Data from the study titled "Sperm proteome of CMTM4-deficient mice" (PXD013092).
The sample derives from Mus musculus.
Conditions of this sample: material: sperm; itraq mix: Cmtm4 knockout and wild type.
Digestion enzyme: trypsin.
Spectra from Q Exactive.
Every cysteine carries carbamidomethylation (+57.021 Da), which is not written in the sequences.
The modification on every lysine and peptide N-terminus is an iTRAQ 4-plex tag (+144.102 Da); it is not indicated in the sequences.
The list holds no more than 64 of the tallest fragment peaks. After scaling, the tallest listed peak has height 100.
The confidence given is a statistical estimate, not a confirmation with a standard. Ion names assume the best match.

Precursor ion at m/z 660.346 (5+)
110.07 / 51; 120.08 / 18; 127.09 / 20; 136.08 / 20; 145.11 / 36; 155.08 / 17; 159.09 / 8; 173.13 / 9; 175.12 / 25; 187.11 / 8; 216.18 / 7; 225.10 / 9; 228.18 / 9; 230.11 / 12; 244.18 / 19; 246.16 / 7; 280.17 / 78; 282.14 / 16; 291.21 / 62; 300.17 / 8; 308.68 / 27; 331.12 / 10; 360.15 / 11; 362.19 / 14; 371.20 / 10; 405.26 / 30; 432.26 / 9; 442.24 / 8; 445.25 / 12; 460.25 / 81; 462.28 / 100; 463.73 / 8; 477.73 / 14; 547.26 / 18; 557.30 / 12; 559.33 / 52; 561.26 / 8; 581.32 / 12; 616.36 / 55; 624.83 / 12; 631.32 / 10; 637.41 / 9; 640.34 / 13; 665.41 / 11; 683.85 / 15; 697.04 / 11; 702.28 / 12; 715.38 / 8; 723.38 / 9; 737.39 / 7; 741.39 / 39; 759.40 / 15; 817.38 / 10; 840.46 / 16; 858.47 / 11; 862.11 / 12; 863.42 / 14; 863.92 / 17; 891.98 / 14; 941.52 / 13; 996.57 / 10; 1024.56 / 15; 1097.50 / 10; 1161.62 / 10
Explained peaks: 291.21 is y1+, 405.26 is y2+, 462.28 is y3+, 559.33 is y4+, 280.17 is y4++, 616.36 is y5+, 308.68 is y5++, 244.18 is b1+, 460.25 is b3+, 557.30 is b4+, 759.40 is b6+, 858.47 is b7+, 891.98 is b16++, 941.52 is b17++, 445.25 is y3-NH3+, 300.17 is y5-NH3++, 631.32 is y11-H2O++, 442.24 is b3-H2O+, 640.34 is b5-H2O+, 741.39 is b6-H2O+, 840.46 is b7-H2O+, 216.18 is a1+, 432.26 is a3+, 127.09 is PG-CO internal, 155.08 is PG internal, 225.10 is HS internal, 331.12 is SQD internal, 360.15 is PFD internal, 110.07 is imm. H, 120.08 is imm. F, 145.11 is cleaved tag
Leading candidate: VSEPTTVPFDVRPGGVVHSFSQDVGPGNK (90%)
Calculated mass: 3296.7033 Da
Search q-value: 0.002
Protein: Myeloid-derived growth factor (Mydgf, Q9CPT4)
Protein positions: 25-53
Species: Mus musculus
Neutral mass: 3296.694 Da
Cleavage: one end was not made by the enzyme